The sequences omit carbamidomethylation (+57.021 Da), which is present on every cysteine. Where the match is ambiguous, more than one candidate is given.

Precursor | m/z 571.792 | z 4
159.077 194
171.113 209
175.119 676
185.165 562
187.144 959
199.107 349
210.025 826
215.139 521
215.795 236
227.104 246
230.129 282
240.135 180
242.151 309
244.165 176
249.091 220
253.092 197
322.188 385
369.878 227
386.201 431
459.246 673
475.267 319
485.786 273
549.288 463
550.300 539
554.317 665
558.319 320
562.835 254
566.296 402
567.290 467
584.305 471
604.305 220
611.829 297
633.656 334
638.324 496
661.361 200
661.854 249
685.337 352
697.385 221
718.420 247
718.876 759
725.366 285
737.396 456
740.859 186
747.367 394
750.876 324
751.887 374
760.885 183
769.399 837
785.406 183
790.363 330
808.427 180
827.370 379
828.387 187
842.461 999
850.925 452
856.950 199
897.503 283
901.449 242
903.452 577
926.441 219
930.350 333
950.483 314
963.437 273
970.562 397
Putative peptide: KAGEPTYTDVDHKGGGIVHFR
Certainty: 99%
Chemical formula: C101H154N30O31
Calculated monoisotopic mass: 2283.1396 Da
Explained intensity: 49%
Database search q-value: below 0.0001
Source protein: RRM domain-containing protein (Esi_0000_0324, D8LB97)
Assigned peaks: {"int GI": 171.11, "y1": 175.12, "int PT": 199.11, "int EP": 227.10, "y3^2": 230.13, "b3-NH3": 240.14, "int DH": 253.09, "y2": 322.19, "y10^3": 369.88, "b4": 386.20, "y3": 459.25, "y9^2": 485.79, "y10^2": 554.32, "y4": 558.32, "b6-H2O": 566.30, "p-H2O^4": 567.29, "b6": 584.31, "y11^2": 611.83, "y17^3": 633.66, "y12^2": 661.36, "y13^2": 718.88, "b7": 747.37, "y14-NH3^2": 760.89, "y14^2": 769.40, "y8": 842.46, "y15^2": 850.93, "y16^2": 901.45, "b9": 963.44, "y9": 970.56}

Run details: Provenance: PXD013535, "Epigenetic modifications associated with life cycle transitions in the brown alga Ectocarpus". The biological material was derived from Ectocarpus siliculosus. Conditions of this sample: strain: Ec32; material: histones from isolated nuclei; extract: acid-extracted histones, SDS-PAGE gel band, protease digest. Proteins were proteolysed with trypsin. The fragmentation method was HCD, and the measurements were made on Q Exactive HF-X.